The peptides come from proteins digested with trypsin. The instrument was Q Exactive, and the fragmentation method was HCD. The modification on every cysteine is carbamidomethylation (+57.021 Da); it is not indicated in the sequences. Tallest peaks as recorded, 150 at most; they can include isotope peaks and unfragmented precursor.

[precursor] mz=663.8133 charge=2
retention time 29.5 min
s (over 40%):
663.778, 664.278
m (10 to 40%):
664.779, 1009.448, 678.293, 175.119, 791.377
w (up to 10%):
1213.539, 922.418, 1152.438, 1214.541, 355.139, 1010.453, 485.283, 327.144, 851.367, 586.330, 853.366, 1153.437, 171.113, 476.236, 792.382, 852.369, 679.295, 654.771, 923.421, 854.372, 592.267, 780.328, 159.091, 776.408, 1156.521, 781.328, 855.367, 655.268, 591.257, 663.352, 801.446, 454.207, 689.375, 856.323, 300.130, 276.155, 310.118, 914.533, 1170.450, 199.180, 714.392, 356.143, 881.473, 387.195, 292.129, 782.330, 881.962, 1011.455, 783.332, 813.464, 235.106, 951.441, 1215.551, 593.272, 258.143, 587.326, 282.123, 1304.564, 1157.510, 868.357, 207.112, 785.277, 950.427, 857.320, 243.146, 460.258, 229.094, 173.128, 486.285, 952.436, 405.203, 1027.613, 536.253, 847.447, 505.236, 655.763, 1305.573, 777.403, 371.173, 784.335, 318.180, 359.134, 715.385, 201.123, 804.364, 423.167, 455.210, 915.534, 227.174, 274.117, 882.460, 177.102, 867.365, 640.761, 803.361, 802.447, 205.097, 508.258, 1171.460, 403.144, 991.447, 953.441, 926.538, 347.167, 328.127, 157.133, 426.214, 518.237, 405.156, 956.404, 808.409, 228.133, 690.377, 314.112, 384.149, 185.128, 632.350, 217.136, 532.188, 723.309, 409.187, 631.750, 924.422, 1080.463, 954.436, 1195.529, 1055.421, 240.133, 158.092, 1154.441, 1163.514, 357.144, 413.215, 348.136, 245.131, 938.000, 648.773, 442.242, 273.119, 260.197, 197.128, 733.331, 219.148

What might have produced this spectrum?
  IGFSMISDAEEK: firm

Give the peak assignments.
1009.448 (y9+), 678.293 (y6+), 791.377 (y7+), 1213.539 (y11+), 1214.541 (y11+ iso1), 1010.453 (y9+ iso1), 171.113 (b2+), 476.236 (y4+), 792.382 (y7+ iso1), 679.295 (y6+ iso1), 1156.521 (y10+), 591.257 (y5+), 276.155 (y2+), 292.129 (int(GFS)), 1011.455 (y9+ iso2), 1215.551 (y11+ iso2), 258.143 (y2-H2O+), 536.253 (b5+), 318.180 (b3+), 423.167 (int(GFSM)), 274.117 (int(GFS-H2O)), 508.258 (a5+), 403.144 (int(SDAE)), 991.447 (y9-H2O+), 518.237 (b5-H2O+), 1195.529 (y11-H2O+)

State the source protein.
Cysteine synthase (LOC104219371, A0A1U7W303, Nicotiana sylvestris), residues 114 to 125; the same sequence is also encoded elsewhere (other genes: 2).